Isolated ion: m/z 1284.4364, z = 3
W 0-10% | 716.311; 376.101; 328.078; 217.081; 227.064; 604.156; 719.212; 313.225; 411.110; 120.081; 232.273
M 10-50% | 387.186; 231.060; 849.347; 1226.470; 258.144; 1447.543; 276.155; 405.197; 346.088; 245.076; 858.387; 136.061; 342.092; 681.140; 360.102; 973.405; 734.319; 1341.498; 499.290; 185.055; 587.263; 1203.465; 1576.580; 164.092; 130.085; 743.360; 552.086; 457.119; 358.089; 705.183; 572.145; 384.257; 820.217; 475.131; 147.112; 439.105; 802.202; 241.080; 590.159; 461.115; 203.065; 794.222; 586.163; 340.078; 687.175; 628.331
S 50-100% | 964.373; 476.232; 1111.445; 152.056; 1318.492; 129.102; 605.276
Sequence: KLAADEDDDDDDEEDDDEDDDDDDFDDEEAEEK
Reliability: 0.99
Mods: none; Theoretical neutral mass: 3850.2900 Da; Bonds covered: 22 of 32; Taxon: Homo sapiens; Precursor neutral mass: 3850.287 Da; Peptide ends: one end was not made by the enzyme; Residues the ladder does not order: K1-A3, D15-D22
Fragment ions: y1 147.11; y2 276.16; y3 405.20; y4 476.23; y5 605.28; y6 734.32; y7 849.35; y8 964.37; y9 1111.45; y10 1226.47; y11 1341.50; b3 313.23; b4 384.26; b5 499.29; b6 628.33; b7 743.36; b8 858.39; b9 973.41; b11 1203.47; b12 1318.49; b13 1447.54; b14 1576.58; y1-H2O 129.10; y1-NH3 130.09; y2-H2O 258.14; y3-H2O 387.19; y5-H2O 587.26; y6-H2O 716.31; DD-CO internal 203.07; DE-CO internal 217.08; DE-H2O internal 227.06; DD internal 231.06; DE internal 245.08; DED-H2O internal 342.09; DDD internal 346.09; DED internal 360.10; DDDD internal 461.12; DEDD internal 475.13; imm. F 120.08

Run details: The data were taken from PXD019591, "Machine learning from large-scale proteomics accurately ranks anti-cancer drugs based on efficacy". organism=Homo sapiens. Experimental condition: material: cancer cell line. Proteins were digested with trypsin. What were the spectra measured on? Q Exactive Plus.